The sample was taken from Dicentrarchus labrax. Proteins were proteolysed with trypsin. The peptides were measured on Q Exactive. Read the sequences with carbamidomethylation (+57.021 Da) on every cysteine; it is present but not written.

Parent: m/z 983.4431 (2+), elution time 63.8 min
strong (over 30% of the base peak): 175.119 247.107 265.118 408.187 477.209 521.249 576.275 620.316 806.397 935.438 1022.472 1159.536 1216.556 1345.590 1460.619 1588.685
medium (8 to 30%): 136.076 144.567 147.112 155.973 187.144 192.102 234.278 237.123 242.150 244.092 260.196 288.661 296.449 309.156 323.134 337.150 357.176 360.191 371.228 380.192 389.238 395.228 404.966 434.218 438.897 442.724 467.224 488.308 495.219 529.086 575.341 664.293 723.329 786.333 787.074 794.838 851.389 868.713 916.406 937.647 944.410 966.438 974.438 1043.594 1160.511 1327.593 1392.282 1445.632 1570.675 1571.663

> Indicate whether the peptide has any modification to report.
No, none.

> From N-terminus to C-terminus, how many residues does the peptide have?
The peptide is 16 residues long.

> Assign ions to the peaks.
y1 +R at 175.119 | y3 +CV at 434.218 | y4 +S at 521.249 | y5 +V at 620.316 | y6 +W at 806.397 | y7 +E at 935.438 | y8 +S at 1022.472 | y9 +H at 1159.536 | y10 +G at 1216.556 | y11 +E at 1345.590 | y12 +D at 1460.619 | y13 +Q at 1588.685 | y13++ at 794.838 | y14++ +I at 851.389 | b2 +YT at 265.118 | b8 at 944.410 | b12 at 1445.632 | b12++ at 723.329 | y11-H2O at 1327.593 | y11-H2O++ at 664.293 | y13-H2O at 1570.675 | y13-NH3 at 1571.663 | y13-NH3++ at 786.333 | b2-H2O at 247.107 | b3-H2O at 360.191 | a2 at 237.123 | p-H2O++ at 974.438 | int(IQ) at 242.150 | int(QD) at 244.092 | int(IQD) at 357.176 | immonium Y at 136.076

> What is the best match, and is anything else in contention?
1. YTIQDEGHSEWVSCVR, probability 99%

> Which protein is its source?
Small ribosomal subunit protein RACK1 (rack1, A0A8P4K825), residues 207 to 222 (shared; other genes: 1).

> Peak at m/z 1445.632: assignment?
At m/z 1445.632: b12, corresponding to the first 12 residues (YTIQDEGHSEWV), charge 1+.